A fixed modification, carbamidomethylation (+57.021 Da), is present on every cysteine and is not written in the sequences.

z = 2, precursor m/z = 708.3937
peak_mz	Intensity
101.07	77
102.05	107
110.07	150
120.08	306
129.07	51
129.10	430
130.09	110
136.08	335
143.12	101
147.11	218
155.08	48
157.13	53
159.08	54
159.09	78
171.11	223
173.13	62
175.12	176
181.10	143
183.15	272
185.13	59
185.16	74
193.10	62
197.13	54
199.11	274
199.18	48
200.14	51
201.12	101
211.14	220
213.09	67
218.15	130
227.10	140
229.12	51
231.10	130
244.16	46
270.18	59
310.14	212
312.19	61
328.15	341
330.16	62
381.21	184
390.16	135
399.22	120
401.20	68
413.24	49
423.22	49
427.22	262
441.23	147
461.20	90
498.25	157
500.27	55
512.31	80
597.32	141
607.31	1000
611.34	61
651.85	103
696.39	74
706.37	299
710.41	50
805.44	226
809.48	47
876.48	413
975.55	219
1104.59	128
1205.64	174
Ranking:
1. IPTEVAVVPEYAK 0.99
Modified residues: none
Chemical formula: C66H106N14O20
Calculated mass: 1414.7708 Da
Mass error: +1.5 ppm
Matched intensity: 83%
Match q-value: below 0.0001
Source protein: Uncharacterized protein (PTTT1_LOCUS16069, A0A8J9X2S6)
Organism: Phaeodactylum tricornutum
Neutral mass: 1414.773 Da
Residues the ladder does not order: P9-E10
Fragment matches:
102.05 → imm E
129.10 → y1-H2O
130.09 → y1-NH3
136.08 → imm Y
143.12 → int(VA-CO)
147.11 → y1
171.11 → int(VA)
181.10 → int(PT-H2O)
183.15 → a2
197.13 → int(VP)
199.11 → int(PT)
200.14 → y2-H2O
201.12 → y2-NH3
211.14 → b2
213.09 → int(TE-H2O)
218.15 → y2
227.10 → int(PE)
229.12 → int(EV)
231.10 → int(TE)
270.18 → int(VAV)
310.14 → int(PTE-H2O)
312.19 → b3
328.15 → int(PTE)
330.16 → int(TEV)
381.21 → y3
390.16 → int(PEY)
399.22 → int(EVAV)
401.20 → int(TEVA)
413.24 → a4
423.22 → b4-H2O
427.22 → int(PTEV)
441.23 → b4
461.20 → int(PEYA)
498.25 → int(PTEVA)
597.32 → int(PTEVAV)
607.31 → y5
651.85 → y12^2+
706.37 → y6
710.41 → b7
805.44 → y7
809.48 → b8
876.48 → y8
975.55 → y9
1104.59 → y10
1205.64 → y11

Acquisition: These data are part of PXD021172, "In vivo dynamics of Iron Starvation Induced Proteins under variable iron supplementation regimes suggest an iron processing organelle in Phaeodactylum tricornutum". The sample comes from Phaeodactylum tricornutum. The sample: material: cells. The protease used was trypsin. The mass spectrometer was Q Exactive Plus.